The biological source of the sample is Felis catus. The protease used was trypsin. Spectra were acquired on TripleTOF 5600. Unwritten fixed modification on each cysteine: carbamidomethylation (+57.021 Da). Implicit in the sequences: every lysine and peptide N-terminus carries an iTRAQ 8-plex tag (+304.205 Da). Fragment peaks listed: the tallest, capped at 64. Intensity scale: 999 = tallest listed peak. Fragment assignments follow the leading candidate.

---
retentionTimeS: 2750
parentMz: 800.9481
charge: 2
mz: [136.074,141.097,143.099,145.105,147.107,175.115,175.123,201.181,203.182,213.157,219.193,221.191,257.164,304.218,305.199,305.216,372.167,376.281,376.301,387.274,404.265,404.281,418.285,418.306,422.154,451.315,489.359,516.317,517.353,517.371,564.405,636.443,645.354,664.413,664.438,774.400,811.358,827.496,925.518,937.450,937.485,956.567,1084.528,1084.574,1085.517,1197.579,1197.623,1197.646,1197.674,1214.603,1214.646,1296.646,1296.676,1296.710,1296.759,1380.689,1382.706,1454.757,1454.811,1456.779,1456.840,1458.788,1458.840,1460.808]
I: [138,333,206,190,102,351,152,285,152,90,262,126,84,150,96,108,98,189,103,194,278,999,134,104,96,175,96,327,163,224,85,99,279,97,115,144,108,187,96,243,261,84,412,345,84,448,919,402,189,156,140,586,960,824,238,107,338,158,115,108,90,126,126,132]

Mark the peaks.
{"y3 +LVR": 387.274, "y4 +E": 516.317, "y5 +E": 645.354, "y6 +E": 774.400, "y7 +Y": 937.450, "y8 +F": 1084.528, "y9 +L": 1197.623, "b1 +V": 404.281, "b2 +L": 517.371, "b3 +F": 664.438, "b4 +Y": 827.496, "b7 +EEE": 1214.646, "y2-NH3": 257.164, "a1": 376.281, "a3": 636.443, "imm Y": 136.074, "tag ion": 305.216}

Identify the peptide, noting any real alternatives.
{"VLFYEEELVR": 0.99}

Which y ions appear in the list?
y3, y4, y5, y6, y7, y8 and y9.

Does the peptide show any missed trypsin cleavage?
None were missed.

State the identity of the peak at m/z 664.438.
m/z 664.438 is b3: the first 3 residues (VLF), charge 1+.

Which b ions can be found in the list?
b1, b2, b3, b4 and b7.